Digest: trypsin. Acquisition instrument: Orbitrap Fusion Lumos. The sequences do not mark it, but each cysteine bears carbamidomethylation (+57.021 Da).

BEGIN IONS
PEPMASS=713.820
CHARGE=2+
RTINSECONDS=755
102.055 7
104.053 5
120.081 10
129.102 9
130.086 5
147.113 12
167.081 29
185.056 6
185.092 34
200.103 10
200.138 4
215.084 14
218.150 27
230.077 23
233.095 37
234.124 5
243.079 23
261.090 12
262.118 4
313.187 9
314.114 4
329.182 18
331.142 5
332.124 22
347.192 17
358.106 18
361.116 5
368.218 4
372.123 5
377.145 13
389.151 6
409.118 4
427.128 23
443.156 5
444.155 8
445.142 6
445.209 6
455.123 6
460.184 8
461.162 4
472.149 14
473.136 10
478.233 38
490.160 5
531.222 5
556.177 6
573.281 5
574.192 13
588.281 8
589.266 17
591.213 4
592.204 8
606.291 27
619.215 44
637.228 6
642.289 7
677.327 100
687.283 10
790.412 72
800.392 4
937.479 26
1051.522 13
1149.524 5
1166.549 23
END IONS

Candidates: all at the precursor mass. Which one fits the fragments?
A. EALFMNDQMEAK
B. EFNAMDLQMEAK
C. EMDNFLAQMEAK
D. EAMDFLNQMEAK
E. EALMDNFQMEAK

(C)
The number of matched b and y ions is 5 for A, 5 for B, 13 for C, 6 for D and 6 for E.

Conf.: 0.99
Ions assigned:
  102.055 a1
  104.053 M immonium
  120.081 F immonium
  129.102 y1-H2O
  130.086 y1-NH3
  147.113 y1
  200.103 internal AQ
  200.138 y2-H2O
  218.150 y2
  230.077 internal DN
  233.095 a2
  234.124 internal NF-CO
  243.079 b2-H2O
  261.090 b2
  262.118 internal NF
  313.187 internal LAQ
  329.182 y3-H2O
  331.142 internal AQM
  347.192 y3
  358.106 b3-H2O
  361.116 internal MDN
  377.145 internal DNF
  389.151 internal QME
  460.184 internal AQME
  472.149 b4-H2O
  473.136 b4-NH3
  478.233 y4
  490.160 b4
  588.281 y5-H2O
  589.266 y5-NH3
  606.291 y5
  619.215 b5-H2O
  637.228 b5
  677.327 y6
  790.412 y7
  937.479 y8
  1051.522 y9
  1149.524 y10-NH3
  1166.549 y10